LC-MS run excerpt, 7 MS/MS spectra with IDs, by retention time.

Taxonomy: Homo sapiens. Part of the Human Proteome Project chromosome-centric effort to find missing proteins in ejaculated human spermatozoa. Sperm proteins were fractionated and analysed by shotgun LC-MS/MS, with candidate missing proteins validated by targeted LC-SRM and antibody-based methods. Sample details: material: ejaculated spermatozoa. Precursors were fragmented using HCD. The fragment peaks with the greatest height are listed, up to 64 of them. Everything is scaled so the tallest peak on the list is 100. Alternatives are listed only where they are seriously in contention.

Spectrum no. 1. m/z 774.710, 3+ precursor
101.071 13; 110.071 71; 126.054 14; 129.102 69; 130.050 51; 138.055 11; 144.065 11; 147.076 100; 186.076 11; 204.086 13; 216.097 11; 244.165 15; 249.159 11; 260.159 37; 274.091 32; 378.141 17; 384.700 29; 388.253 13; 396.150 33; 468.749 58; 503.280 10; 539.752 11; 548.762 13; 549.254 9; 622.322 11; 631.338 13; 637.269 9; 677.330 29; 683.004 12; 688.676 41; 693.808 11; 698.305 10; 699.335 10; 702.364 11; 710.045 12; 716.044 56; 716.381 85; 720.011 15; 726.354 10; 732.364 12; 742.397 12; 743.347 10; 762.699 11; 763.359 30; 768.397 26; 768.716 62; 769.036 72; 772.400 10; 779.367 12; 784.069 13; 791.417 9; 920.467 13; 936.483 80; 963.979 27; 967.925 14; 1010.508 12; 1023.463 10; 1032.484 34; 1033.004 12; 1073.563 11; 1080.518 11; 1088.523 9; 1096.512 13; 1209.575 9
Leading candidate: EEHSSKVQTSLC[+57.0215]PAHQDKLQ
ID confidence: near certain
Mods: carbamidomethylation on C12; Theoretical neutral mass: 2321.1070 Da
Assigned peaks:
Q immonium	101.071
H immonium	110.071
y1-NH3	130.050
y1	147.076
y2	260.159
b3-H2O	378.141
y6 2+	384.700
y3	388.253
b3	396.150
y8 2+	468.749
y4	503.280
y9-H2O 2+	539.752
y9 2+	548.762
y5	631.338
internal-PAHQDK	677.330
y18 3+	688.676
b12 2+	693.808
b6	698.305
y12 2+	699.335
y6	768.397
precursor-NH3 3+	769.036
b7-H2O	779.367
y16 2+	920.467
y8	936.483
y17 2+	963.979
b17 2+	967.925
b18-NH3 2+	1023.463
b19 2+	1088.523
y9	1096.512
b11-NH3	1209.575

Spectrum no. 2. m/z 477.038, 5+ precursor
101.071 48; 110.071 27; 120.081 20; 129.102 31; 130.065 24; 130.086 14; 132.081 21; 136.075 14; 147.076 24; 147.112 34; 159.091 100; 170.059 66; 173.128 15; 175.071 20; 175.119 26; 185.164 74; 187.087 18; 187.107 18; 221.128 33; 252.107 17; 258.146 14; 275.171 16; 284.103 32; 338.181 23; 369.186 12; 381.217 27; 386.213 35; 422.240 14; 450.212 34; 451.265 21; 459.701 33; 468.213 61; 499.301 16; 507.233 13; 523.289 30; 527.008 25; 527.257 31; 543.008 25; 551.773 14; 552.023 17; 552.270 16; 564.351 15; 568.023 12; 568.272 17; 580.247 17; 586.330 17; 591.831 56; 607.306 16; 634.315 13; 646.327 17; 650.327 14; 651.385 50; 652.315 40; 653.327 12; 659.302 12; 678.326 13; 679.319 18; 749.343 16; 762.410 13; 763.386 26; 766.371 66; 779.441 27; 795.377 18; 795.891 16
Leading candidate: IVGGHEAQPHSRPYMASLQM[+15.9949]R
ID confidence: very likely
Mods: oxidation on M20; Theoretical neutral mass: 2380.1529 Da
Assigned peaks:
Q immonium	101.071
H immonium	110.071
Y immonium	136.075
y1	175.119
a2	185.164
y3-CH4SO	386.213
y3	450.212
y5-CH4SO	586.330
b7-H2O	646.327
y5	650.327
y11 2+	678.326
y13-CH4SO 2+	763.386
y13 2+	795.377

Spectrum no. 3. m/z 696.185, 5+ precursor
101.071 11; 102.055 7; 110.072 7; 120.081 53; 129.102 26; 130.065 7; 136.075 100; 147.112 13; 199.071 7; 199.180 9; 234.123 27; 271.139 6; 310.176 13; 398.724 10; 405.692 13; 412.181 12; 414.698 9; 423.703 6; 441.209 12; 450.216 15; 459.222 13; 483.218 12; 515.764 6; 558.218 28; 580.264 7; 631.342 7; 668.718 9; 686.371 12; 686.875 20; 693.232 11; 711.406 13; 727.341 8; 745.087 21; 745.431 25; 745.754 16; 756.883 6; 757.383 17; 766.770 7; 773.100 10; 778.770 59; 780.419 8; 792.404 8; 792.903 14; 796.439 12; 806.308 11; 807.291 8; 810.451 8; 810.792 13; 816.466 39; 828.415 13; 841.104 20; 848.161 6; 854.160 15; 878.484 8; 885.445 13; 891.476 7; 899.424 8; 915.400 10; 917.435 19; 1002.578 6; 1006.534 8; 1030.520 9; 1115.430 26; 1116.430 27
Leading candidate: EGKDPAFTALLTTQLQVQREIVNKHNELRK
ID confidence: very likely
Mods: none; Theoretical neutral mass: 3475.8899 Da
Assigned peaks:
Q immonium	101.071
a1	102.055
H immonium	110.072
F immonium	120.081
y1-H2O	129.102
y1	147.112
y6 2+	398.724
b4-H2O	412.181
b8-H2O 2+	414.698
b8 2+	423.703
b9-H2O 2+	450.216
b9 2+	459.222
b10 2+	515.764
y16 3+	668.718
y17 3+	711.406
b7-H2O	727.341
y18 3+	745.087
y19 3+	778.770
y6	796.439
y20 3+	816.466
y21 3+	854.160
b9-H2O	899.424
b9	917.435
y16 2+	1002.578
b10	1030.520

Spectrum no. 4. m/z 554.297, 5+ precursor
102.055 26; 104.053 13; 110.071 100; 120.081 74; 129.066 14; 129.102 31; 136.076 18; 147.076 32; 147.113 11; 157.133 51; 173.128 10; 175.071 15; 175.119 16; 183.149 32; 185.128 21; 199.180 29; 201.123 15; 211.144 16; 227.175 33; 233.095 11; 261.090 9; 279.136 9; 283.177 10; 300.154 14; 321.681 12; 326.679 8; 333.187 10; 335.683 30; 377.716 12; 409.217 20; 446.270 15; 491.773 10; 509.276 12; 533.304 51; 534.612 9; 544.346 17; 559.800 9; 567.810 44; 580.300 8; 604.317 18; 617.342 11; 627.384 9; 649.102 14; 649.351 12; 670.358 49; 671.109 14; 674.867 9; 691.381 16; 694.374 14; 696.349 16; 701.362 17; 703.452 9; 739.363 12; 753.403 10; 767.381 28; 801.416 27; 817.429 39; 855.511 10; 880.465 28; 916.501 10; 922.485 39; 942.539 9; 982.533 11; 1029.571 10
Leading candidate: SSERPLFLVHPIEGSTTVFHSLASR
ID confidence: near certain
Mods: none; Theoretical neutral mass: 2766.4453 Da
Assigned peaks:
E immonium	102.055
H immonium	110.071
F immonium	120.081
a2	147.076
internal-LA-CO	157.133
internal-TV-CO	173.128
b2	175.071
y1	175.119
internal-PL-CO	183.149
internal-LA	185.128
internal-TV	201.123
internal-PL	211.144
b5 2+	279.136
internal-IEG	300.154
y3	333.187
b6 2+	335.683
b7 2+	409.217
y4	446.270
y9 2+	509.276
y5	533.304
y15 3+	534.612
y10 2+	559.800
y16 3+	580.300
b6	670.358
y13 2+	696.349
b13 2+	753.403
y15 2+	801.416
b7	817.429
y8	916.501
b9	1029.571

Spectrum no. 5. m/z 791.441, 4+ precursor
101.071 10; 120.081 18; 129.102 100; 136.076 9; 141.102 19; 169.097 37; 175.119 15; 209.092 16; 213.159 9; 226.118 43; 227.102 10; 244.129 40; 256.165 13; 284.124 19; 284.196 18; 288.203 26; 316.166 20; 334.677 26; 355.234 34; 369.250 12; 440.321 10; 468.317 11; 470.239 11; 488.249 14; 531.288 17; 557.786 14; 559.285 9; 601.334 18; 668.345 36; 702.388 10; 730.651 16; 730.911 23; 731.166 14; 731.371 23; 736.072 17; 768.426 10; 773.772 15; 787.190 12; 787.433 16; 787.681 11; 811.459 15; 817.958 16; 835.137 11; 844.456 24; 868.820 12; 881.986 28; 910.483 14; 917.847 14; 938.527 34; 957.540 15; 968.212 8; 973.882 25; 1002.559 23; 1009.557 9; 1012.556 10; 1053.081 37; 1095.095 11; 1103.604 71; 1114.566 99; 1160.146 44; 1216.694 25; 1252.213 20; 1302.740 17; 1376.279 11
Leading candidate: KDPAFTALLTTQLQVQREIVNKHNELR
ID confidence: near certain
Mods: none; Theoretical neutral mass: 3161.7309 Da
Assigned peaks:
Q immonium	101.071
F immonium	120.081
internal-PA-CO	141.102
internal-PA	169.097
y1	175.119
internal-IV	213.159
b2-H2O	226.118
b2-NH3	227.102
b2	244.129
internal-DPA	284.124
y2	288.203
internal-PAF	316.166
y5 2+	334.677
internal-PAFTA	488.249
y4	531.288
b5	559.285
internal-PAFTAL	601.334
y5	668.345
y17 3+	702.388
b7	731.371
y18 3+	736.072
y12 2+	768.426
y19 3+	773.772
precursor-NH3 4+	787.190
y20 3+	811.459
y13 2+	817.958
y21 3+	835.137
b8	844.456
y22 3+	868.820
y14 2+	881.986
y7	910.483
y23 3+	917.847
y15 2+	938.527
b9	957.540
y25 3+	973.882
y16 2+	1002.559
y8	1009.557
y17 2+	1053.081
y18-NH3 2+	1095.095
y18 2+	1103.604
y19 2+	1160.146
y20 2+	1216.694
y21 2+	1252.213
y22 2+	1302.740
y23 2+	1376.279

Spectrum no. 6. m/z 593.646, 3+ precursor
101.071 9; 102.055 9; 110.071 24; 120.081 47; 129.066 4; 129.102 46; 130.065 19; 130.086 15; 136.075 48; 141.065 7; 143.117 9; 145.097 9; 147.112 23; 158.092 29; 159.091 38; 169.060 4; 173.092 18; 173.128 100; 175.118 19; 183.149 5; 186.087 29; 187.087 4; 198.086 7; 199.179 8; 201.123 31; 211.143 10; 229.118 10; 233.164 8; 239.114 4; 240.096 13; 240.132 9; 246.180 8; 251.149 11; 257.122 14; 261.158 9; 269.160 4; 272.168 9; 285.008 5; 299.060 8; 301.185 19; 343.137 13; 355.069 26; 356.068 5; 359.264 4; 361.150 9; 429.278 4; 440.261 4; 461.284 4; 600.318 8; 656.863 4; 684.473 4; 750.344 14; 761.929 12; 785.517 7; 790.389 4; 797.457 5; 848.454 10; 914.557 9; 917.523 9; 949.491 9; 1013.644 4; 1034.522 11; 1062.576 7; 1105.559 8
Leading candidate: SISSWLAWYQQKPGK
ID confidence: near certain
Mods: none; Theoretical neutral mass: 1777.9152 Da
Assigned peaks:
Q immonium	101.071
y1-H2O	129.102
y1-NH3	130.086
Y immonium	136.075
y1	147.112
W immonium	159.091
a2	173.128
b2	201.123
y3	301.185
y4	429.278
y7	848.454
y8	1034.522
y9	1105.559

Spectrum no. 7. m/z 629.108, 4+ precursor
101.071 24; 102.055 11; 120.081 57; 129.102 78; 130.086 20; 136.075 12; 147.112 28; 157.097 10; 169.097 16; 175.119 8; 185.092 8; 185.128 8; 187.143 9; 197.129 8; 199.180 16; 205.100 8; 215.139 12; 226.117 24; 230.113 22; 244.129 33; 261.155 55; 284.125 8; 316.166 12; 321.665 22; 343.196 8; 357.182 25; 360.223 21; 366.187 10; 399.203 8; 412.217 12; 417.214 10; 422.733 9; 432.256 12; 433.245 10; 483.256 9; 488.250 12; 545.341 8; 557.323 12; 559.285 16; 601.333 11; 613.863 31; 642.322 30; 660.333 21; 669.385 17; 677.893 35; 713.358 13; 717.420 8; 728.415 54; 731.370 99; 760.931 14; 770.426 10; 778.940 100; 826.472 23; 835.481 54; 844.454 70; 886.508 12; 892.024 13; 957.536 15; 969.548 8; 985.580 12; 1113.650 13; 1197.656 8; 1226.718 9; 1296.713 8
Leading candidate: KDPAFTALLTTQLQVQREIVNK
ID confidence: near certain
Mods: none; Theoretical neutral mass: 2512.4013 Da
Assigned peaks:
Q immonium	101.071
E immonium	102.055
F immonium	120.081
y1-H2O	129.102
y1-NH3	130.086
y1	147.112
internal-PA	169.097
internal-AL	185.128
internal-LT-CO	187.143
internal-LT-H2O	197.129
internal-LT	215.139
b2-H2O	226.117
internal-TQ	230.113
b2	244.129
y2	261.155
internal-DPA	284.125
internal-PAF	316.166
b6-H2O 2+	321.665
y3-NH3	343.196
b7-H2O 2+	357.182
y3	360.223
b7 2+	366.187
b4	412.217
internal-PAFT	417.214
b8 2+	422.733
internal-FTAL	433.245
internal-PAFTA	488.250
y9 2+	557.323
b5	559.285
internal-PAFTAL	601.333
y10 2+	613.863
b6-H2O	642.322
b6	660.333
y11-NH3 2+	669.385
y11 2+	677.893
b7-H2O	713.358
y12 2+	728.415
b7	731.370
y13-NH3 2+	770.426
y13 2+	778.940
y14-H2O 2+	826.472
y14 2+	835.481
b8	844.454
y7	886.508
y15 2+	892.024
b9	957.536
y17-NH3 2+	969.548
y8	985.580
y10	1226.718